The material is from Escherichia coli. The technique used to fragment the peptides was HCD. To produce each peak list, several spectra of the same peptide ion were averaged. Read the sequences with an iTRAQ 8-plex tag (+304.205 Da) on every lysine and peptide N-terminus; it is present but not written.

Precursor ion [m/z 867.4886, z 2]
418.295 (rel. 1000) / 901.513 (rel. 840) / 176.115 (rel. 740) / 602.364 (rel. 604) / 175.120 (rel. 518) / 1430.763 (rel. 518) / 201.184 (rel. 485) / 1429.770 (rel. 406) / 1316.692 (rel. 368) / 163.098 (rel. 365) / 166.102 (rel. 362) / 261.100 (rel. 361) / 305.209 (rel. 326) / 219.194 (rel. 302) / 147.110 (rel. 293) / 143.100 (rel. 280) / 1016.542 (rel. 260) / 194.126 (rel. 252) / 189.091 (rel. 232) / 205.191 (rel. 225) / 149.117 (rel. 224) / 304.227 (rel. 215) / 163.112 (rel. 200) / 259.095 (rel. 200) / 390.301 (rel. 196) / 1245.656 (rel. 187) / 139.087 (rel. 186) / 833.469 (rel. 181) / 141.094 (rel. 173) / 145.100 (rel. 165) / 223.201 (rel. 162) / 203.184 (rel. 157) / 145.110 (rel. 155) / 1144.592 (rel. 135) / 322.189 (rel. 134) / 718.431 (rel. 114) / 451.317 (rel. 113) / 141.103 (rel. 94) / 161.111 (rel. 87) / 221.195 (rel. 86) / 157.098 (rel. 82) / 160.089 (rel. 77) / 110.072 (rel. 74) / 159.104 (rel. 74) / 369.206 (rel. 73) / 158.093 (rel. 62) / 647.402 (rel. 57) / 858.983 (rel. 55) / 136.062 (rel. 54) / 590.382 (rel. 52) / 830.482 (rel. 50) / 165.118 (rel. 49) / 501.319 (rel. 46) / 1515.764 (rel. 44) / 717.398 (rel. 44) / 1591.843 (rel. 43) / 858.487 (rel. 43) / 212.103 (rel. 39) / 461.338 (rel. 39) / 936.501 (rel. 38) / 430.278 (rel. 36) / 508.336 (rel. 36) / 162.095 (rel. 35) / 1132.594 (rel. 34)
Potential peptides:
* LATGAN(+0.98)ALDTAAAIR, 0.99
Matched intensity: 47%
Organism: Escherichia coli
Order not shown by the fragments: A12-I14
Peak assignments: 175.120 (y1), 430.278 (y4), 501.319 (y5), 602.364 (y6), 717.398 (y7), 830.482 (y8), 901.513 (y9), 1016.542 (y10), 1144.592 (y12), 1245.656 (y13), 1316.692 (y14), 418.295 (b1), 590.382 (b3), 647.402 (b4), 718.431 (b5), 833.469 (b6), 1132.594 (b9), 158.093 (y1-NH3), 1429.770 (b13-NH3), 390.301 (a1), 461.338 (a2), 858.487 (parent-H2O 2+), 858.983 (parent-NH3 2+), 305.209 (whole tag), 1430.763 (b13-NH3 M+1)